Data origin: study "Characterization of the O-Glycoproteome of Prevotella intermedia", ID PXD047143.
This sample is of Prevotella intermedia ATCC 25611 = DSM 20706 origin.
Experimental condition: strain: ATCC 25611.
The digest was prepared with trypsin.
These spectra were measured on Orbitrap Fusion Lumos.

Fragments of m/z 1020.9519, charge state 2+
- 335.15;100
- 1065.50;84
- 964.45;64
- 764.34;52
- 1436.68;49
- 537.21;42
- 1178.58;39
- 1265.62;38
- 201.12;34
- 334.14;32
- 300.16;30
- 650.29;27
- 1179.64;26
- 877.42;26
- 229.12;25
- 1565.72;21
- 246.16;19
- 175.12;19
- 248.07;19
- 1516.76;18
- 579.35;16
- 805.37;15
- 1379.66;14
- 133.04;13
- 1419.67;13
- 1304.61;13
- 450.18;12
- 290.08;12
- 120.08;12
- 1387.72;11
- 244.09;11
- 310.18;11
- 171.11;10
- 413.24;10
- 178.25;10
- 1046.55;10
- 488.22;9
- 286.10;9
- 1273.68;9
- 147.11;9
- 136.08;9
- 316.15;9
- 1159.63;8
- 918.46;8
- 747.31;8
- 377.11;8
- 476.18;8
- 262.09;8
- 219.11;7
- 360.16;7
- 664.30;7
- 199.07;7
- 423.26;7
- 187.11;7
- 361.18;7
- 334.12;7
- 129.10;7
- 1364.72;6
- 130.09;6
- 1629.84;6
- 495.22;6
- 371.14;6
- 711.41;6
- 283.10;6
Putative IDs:
#1 DLSC(+57.02)EGNSLTSLNLSDC(+57.02)R: possible, 50%
#2 DLSC(+57.02)EGNSITSLNLSDC(+57.02)R: possible, 50%
The sequence fits with Ile and with Leu.
Peak annotations, taking the likeliest candidate:
- 335.15;100 (y2)
- 1065.50;84 (y9)
- 964.45;64 (y8)
- 764.34;52 (y6)
- 1436.68;49 (y13)
- 537.21;42 (y4)
- 1178.58;39 (y10)
- 1265.62;38 (y11)
- 201.12;34 (a2)
- 334.14;32 (n/a)
- 300.16;30 (n/a)
- 650.29;27 (y5)
- 1179.64;26 (n/a)
- 877.42;26 (y7)
- 229.12;25 (b2)
- 1565.72;21 (y14)
- 246.16;19 (n/a)
- 175.12;19 (y1)
- 248.07;19 (internal SC(+57.02))
- 1516.76;18 (n/a)
- 579.35;16 (n/a)
- 805.37;15 (n/a)
- 1379.66;14 (y12)
- 133.04;13 (imm. C(cam))
- 1419.67;13 (n/a)
- 1304.61;13 (n/a)
- 450.18;12 (y3)
- 290.08;12 (internal C(+57.02)E)
- 120.08;12 (n/a)
- 1387.72;11 (n/a)
- 244.09;11 (n/a)
- 310.18;11 (n/a)
- 171.11;10 (n/a)
- 413.24;10 (n/a)
- 178.25;10 (n/a)
- 1046.55;10 (n/a)
- 488.22;9 (n/a)
- 286.10;9 (n/a)
- 1273.68;9 (n/a)
- 147.11;9 (n/a)
- 136.08;9 (n/a)
- 316.15;9 (b3)
- 1159.63;8 (n/a)
- 918.46;8 (n/a)
- 747.31;8 (y6-NH3)
- 377.11;8 (internal SC(+57.02)E)
- 476.18;8 (b4)
- 262.09;8 (internal C(+57.02)E-CO)
- 219.11;7 (n/a)
- 360.16;7 (n/a)
- 664.30;7 (n/a)
- 199.07;7 (n/a)
- 423.26;7 (n/a)
- 187.11;7 (n/a)
- 361.18;7 (n/a)
- 334.12;7 (n/a)
- 129.10;7 (n/a)
- 1364.72;6 (n/a)
- 130.09;6 (n/a)
- 1629.84;6 (n/a)
- 495.22;6 (n/a)
- 371.14;6 (n/a)
- 711.41;6 (n/a)
- 283.10;6 (n/a)